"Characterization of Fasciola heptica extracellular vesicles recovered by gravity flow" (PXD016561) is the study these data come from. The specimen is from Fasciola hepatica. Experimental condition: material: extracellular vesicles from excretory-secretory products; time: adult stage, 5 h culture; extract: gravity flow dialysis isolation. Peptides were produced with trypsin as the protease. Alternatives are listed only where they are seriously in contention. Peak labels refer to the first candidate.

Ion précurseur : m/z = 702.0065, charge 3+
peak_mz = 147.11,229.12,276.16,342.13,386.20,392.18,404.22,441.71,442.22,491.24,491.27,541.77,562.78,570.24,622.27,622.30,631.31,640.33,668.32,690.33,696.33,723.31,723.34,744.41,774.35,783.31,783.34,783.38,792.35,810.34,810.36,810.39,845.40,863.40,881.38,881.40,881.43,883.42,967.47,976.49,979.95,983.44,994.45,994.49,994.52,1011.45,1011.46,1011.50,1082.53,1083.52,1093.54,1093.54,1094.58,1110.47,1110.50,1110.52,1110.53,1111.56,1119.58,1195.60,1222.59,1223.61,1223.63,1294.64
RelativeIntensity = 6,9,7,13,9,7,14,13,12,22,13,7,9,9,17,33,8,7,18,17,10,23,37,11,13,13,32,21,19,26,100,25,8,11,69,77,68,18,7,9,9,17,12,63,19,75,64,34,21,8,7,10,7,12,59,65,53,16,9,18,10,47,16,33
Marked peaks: 810.36 is y7; 881.40 is y8; 1110.52 is b10; 1011.46 is b9; 994.49 is y9; 1223.61 is b11; 723.34 is y6; 1294.64 is b12; 622.30 is y5; 783.34 is b7; 491.24 is y4; 783.38 is y14++; 1082.53 is a10; 792.35 is y7-H2O; 668.32 is b6; 404.22 is y3; 342.13 is internal-PED; 441.71 is b8++; 442.22 is b4; 994.45 is b9-NH3; 863.40 is y8-H2O; 1093.54 is y10; 1222.59 is y11; 696.33 is prec-NH3+++; 386.20 is y3-H2O; 976.49 is y9-H2O; 570.24 is internal-PEDVE; 392.18 is b7++; 276.16 is y2; 147.11 is y1
Candidate: GRPMPEDVEVIASTMSQEK
Conf.: confident, 99%
Formula: C87H146N24O32S2
Mass error: +0.0 ppm
Intensity explained: 52%
Bond coverage: 15 of 18
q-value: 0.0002
Measured neutral mass: 2102.998 Da